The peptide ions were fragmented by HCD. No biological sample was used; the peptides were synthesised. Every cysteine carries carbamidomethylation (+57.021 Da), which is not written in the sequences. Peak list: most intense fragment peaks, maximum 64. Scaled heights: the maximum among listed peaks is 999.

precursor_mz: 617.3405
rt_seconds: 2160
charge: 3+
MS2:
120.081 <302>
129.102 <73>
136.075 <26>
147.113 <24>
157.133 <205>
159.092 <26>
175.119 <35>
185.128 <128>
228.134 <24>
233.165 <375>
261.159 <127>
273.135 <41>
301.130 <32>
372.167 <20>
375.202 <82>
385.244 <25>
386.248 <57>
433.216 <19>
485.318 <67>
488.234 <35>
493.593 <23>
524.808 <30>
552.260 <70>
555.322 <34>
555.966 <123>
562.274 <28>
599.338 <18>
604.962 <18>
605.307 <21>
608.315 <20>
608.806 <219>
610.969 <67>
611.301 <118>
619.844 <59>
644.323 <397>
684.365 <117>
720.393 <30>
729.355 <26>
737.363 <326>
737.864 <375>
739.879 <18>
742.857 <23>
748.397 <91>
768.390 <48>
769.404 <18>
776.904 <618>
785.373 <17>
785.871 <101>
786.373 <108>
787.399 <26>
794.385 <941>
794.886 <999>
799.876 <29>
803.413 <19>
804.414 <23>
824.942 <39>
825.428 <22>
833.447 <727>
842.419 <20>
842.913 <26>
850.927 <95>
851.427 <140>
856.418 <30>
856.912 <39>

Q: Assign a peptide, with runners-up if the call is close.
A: AILGQEEALRLHALCR [99%]

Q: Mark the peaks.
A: a2 (157.133); y1 (175.119); b2 (185.128); y9(2+) (555.322); y14(3+) (555.966); y10(2+) (619.844); y11(2+) (684.365); y12-NH3(2+) (739.879); y12(2+) (748.397); y13-NH3(2+) (768.390); y13(2+) (776.904); y14(2+) (833.447)